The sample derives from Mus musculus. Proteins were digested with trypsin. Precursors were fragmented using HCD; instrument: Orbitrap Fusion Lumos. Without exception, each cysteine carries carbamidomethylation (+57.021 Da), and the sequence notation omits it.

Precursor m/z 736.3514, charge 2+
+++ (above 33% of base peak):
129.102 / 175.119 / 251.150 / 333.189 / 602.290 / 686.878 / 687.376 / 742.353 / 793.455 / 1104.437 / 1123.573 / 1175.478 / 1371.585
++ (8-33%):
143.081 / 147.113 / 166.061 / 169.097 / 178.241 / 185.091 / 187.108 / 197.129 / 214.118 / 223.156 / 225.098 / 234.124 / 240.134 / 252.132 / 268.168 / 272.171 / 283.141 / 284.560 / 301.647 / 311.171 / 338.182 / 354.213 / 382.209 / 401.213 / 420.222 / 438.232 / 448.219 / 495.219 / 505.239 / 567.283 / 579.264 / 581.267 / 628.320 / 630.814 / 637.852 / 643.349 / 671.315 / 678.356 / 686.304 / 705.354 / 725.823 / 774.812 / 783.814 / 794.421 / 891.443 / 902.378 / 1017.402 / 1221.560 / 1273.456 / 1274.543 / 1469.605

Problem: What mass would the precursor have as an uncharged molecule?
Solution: Subtract 1.00728 from the m/z and multiply the result by 2: 1470.688 Da.

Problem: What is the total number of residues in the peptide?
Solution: Number of residues: 12.

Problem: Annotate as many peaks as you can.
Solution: y1 at 175.119; a2 at 223.156; b2 at 251.150; b3 at 338.182; y3 at 401.213; y8-17^2 at 495.219; b5 at 581.267; y11-98^2 at 630.814; y7-98 at 793.455; y10-98 at 1123.573; y10 at 1221.560

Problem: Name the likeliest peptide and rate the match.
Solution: LHSQDPLLS(ph)PER
Match probability: 99%

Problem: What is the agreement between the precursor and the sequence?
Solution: Theory gives m/z 736.3507; the error is then +1.0 ppm.

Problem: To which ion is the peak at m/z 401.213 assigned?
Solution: m/z 401.213 corresponds to y3, i.e. the last 3 residues (PER), charge 1+.